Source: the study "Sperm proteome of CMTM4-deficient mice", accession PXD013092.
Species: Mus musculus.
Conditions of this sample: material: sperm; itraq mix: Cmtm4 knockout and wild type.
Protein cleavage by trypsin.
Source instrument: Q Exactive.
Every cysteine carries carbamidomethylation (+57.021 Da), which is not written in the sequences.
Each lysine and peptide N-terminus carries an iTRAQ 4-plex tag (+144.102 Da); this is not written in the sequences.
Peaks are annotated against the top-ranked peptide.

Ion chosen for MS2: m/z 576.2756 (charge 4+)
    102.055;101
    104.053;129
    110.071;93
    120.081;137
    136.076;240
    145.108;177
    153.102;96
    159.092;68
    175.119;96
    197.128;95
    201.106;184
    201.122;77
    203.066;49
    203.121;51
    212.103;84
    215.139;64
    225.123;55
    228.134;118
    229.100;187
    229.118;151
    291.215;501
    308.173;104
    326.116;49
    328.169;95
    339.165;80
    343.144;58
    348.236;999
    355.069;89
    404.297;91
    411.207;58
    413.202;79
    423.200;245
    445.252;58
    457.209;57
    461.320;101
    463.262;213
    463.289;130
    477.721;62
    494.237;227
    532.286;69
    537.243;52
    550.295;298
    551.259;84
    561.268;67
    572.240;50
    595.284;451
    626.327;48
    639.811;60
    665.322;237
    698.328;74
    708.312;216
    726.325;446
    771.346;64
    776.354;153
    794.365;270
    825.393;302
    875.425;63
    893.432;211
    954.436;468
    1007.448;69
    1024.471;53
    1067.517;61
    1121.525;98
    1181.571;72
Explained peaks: {"imm E": 102.055, "imm M": 104.053, "imm Y": 136.076, "tag ion": 145.108, "internal-PM-CO": 201.106, "internal-VE-CO": 201.122, "internal-DS": 203.066, "internal-NP": 212.103, "internal-IN": 228.134, "internal-PM": 229.100, "internal-VE": 229.118, "y1": 291.215, "b1": 308.173, "internal-PMV": 328.169, "internal-NPM": 343.144, "y2": 348.236, "b2": 423.200, "y3-H2O": 445.252, "internal-PMVE": 457.209, "y3": 463.262, "b3": 494.237, "y4-H2O": 532.286, "y4": 550.295, "y9²⁺": 561.268, "internal-PMVED": 572.240, "b4": 595.284, "y5": 665.322, "a5": 698.328, "b5-H2O": 708.312, "b5": 726.325, "y6-H2O": 776.354, "y6": 794.365, "b6": 825.393, "y7-H2O": 875.425, "y7": 893.432, "b7": 954.436, "y8-NH3": 1007.448, "y8": 1024.471, "b8": 1067.517, "y9": 1121.525, "b9": 1181.571}
Rank 1: YDATMVEINPMVEDSDGK (confidence 99%)
Mods: only the fixed ones; Formula: C92[13C]6H156N22[15N]2O35S2; Precursor error: -0.7 ppm; Protein match: Succinate--CoA ligase [ADP-forming] subunit beta, mitochondrial (Sucla2, Q9Z2I9); Species: Mus musculus